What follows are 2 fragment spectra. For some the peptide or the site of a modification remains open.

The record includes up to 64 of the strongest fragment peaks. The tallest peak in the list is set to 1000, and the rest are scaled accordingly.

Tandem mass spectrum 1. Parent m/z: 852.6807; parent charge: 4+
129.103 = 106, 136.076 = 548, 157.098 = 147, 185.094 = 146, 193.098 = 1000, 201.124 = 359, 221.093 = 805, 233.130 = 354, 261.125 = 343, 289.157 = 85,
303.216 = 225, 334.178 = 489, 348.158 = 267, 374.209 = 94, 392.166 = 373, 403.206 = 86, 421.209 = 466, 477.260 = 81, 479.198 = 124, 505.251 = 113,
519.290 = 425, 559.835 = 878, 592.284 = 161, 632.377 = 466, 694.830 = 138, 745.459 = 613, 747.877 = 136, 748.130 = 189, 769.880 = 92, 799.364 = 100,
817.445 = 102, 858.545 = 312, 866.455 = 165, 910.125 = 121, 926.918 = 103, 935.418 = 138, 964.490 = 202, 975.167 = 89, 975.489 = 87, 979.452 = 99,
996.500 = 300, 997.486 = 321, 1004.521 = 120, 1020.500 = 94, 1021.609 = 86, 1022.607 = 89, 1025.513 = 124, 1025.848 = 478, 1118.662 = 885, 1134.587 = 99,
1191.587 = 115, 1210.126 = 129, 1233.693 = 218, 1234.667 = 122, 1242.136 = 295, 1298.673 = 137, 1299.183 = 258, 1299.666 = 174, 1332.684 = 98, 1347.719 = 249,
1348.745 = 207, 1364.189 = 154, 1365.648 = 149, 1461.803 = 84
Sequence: GYISPYMITDTEKM[Oxidation]EATLNDPYILITDRK
Confidence: moderate, 75%
Close rivals: n/a
Matched peaks:
129.103 = 106 y1-H2O, 136.076 = 548 immonium Y, 157.098 = 147 internal SP-CO, 185.094 = 146 internal SP, 193.098 = 1000 a2, 201.124 = 359 internal IS, 221.093 = 805 b2, 233.130 = 354 internal PY-CO, 261.125 = 343 internal PY, 289.157 = 85 ?,
303.216 = 225 y2, 334.178 = 489 b3, 348.158 = 267 internal SPY, 374.209 = 94 internal PYI, 392.166 = 373 internal PYM, 403.206 = 86 ?, 421.209 = 466 b4, 477.260 = 81 ?, 479.198 = 124 internal SPYM, 505.251 = 113 internal PYMI,
519.290 = 425 y4, 559.835 = 878 y9²⁺, 592.284 = 161 ?, 632.377 = 466 y5, 694.830 = 138 ?, 745.459 = 613 y6, 747.877 = 136 ?, 748.130 = 189 ?, 769.880 = 92 ?, 799.364 = 100 ?,
817.445 = 102 ?, 858.545 = 312 y7, 866.455 = 165 ?, 910.125 = 121 ?, 926.918 = 103 ?, 935.418 = 138 ?, 964.490 = 202 ?, 975.167 = 89 ?, 975.489 = 87 ?, 979.452 = 99 ?,
996.500 = 300 y25³⁺, 997.486 = 321 ?, 1004.521 = 120 ?, 1020.500 = 94 ?, 1021.609 = 86 y8, 1022.607 = 89 y8 M+1, 1025.513 = 124 y26³⁺, 1025.848 = 478 ?, 1118.662 = 885 y9, 1134.587 = 99 ?,
1191.587 = 115 ?, 1210.126 = 129 y21-CH4SO²⁺, 1233.693 = 218 y10, 1234.667 = 122 ?, 1242.136 = 295 y21²⁺, 1298.673 = 137 y22²⁺, 1299.183 = 258 y22²⁺ M+1, 1299.666 = 174 ?, 1332.684 = 98 ?, 1347.719 = 249 ?,
1348.745 = 207 ?, 1364.189 = 154 y23²⁺, 1365.648 = 149 ?, 1461.803 = 84 ?

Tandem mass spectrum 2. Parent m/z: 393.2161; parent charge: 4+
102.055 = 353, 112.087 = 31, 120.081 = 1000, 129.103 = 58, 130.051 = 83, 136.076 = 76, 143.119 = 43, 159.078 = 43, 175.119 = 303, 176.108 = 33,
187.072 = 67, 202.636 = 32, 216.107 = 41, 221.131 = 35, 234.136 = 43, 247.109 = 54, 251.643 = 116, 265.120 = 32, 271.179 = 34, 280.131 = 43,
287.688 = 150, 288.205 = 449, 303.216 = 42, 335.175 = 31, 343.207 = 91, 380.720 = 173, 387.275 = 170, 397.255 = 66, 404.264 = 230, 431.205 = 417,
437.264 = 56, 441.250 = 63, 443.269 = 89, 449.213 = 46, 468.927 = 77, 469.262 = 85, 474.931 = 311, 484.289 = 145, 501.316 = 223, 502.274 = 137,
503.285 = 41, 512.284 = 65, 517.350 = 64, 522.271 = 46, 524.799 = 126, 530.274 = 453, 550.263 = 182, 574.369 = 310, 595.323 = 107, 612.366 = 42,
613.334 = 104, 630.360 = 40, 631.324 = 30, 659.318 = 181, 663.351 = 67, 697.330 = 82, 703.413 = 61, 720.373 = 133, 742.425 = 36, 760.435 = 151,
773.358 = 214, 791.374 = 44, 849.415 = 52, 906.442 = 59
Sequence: FTRYELGEGLTKR
Confidence: moderate, 75%
Close rivals: n/a
Matched peaks:
102.055 = 353 immonium E, 112.087 = 31 immonium R-NH3, 120.081 = 1000 immonium F, 129.103 = 58 ?, 130.051 = 83 ?, 136.076 = 76 immonium Y, 143.119 = 43 ?, 159.078 = 43 internal GE-CO, 175.119 = 303 y1, 176.108 = 33 ?,
187.072 = 67 internal GE, 202.636 = 32 y3²⁺, 216.107 = 41 ?, 221.131 = 35 a2, 234.136 = 43 ?, 247.109 = 54 ?, 251.643 = 116 ?, 265.120 = 32 ?, 271.179 = 34 ?, 280.131 = 43 ?,
287.688 = 150 y5²⁺, 288.205 = 449 ?, 303.216 = 42 y2, 335.175 = 31 ?, 343.207 = 91 y6-H2O²⁺, 380.720 = 173 y7²⁺, 387.275 = 170 ?, 397.255 = 66 ?, 404.264 = 230 y3, 431.205 = 417 ?,
437.264 = 56 y8²⁺, 441.250 = 63 y11³⁺, 443.269 = 89 ?, 449.213 = 46 ?, 468.927 = 77 ?, 469.262 = 85 ?, 474.931 = 311 y12³⁺, 484.289 = 145 ?, 501.316 = 223 ?, 502.274 = 137 ?,
503.285 = 41 ?, 512.284 = 65 ?, 517.350 = 64 y4, 522.271 = 46 ?, 524.799 = 126 ?, 530.274 = 453 ?, 550.263 = 182 internal TRYE, 574.369 = 310 y5, 595.323 = 107 ?, 612.366 = 42 ?,
613.334 = 104 ?, 630.360 = 40 ?, 631.324 = 30 ?, 659.318 = 181 ?, 663.351 = 67 ?, 697.330 = 82 b5, 703.413 = 61 y6, 720.373 = 133 ?, 742.425 = 36 y7-H2O, 760.435 = 151 y7,
773.358 = 214 ?, 791.374 = 44 ?, 849.415 = 52 ?, 906.442 = 59 ?

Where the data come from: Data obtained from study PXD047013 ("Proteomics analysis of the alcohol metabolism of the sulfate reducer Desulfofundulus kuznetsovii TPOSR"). The biological material was derived from Desulfofundulus sp. TPOSR. Recorded for this sample: strain: TPOSR (DSM 110707); genome: GCF_011393055.1; material: cells; treatment: lactate (20 mM) as electron donor; time: mid-exponential phase. Digested with trypsin. The instrument in this experiment was Orbitrap Exploris 480; ions were fragmented by HCD.